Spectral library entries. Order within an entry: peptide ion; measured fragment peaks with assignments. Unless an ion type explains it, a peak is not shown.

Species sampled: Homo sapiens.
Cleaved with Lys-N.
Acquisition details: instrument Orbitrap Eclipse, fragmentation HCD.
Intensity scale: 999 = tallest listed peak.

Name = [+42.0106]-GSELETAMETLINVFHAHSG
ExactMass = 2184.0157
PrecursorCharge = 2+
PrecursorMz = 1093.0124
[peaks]
187.072: 71 [b2]
199.071: 79 [internal SE-H2O]
209.103: 39 [internal HA]
217.082: 38 [internal SE]
243.133: 133 [internal EL]
298.102: 564 [b3-H2O]
300.129: 157 [y3]
316.112: 999 [b3]
326.170: 86 [internal LET-H2O]
344.180: 58 [internal LET]
371.170: 94 [y4]
401.202: 81 [a4]
411.184: 61 [b4-H2O]
429.197: 819 [b4]
490.214: 40 [y5-H2O]
493.230: 41 [internal FHAH]
508.225: 317 [y5]
540.228: 45 [b5-H2O]
558.236: 340 [b5]
631.292: 43 [a6]
641.275: 485 [b6-H2O]
655.292: 355 [y6]
659.283: 206 [b6]
712.312: 863 [b7-H2O]
730.324: 164 [b7]
754.362: 106 [y7]
850.393: 49 [y8-H2O]
861.367: 87 [b8]
868.401: 430 [y8]
981.491: 358 [y9]
1073.443: 44 [b10-H2O]
1186.530: 64 [b11-H2O]
1195.624: 354 [y11]
1306.643: 101 [y12-H2O]
1324.659: 396 [y12]
1438.673: 56 [y13-NH3]
1455.701: 537 [y13]
1526.734: 331 [y14]
1610.773: 47 [y15-NH3]
1627.787: 306 [y15]
1738.824: 63 [y16-H2O]
//
P(correct): 99%

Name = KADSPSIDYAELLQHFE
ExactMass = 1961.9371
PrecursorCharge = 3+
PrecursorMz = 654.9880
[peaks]
120.080: 461 [immonium F]
136.075: 999 [immonium Y]
432.184: 450 [y3]
543.218: 242 [y4-NH3]
560.244: 154 [y4]
586.293: 161 [b6]
673.329: 224 [y5]
699.359: 165 [b7]
786.417: 315 [y6]
814.388: 874 [b8]
977.468: 285 [b9]
986.507: 159 [y8]
//
P(correct): 90%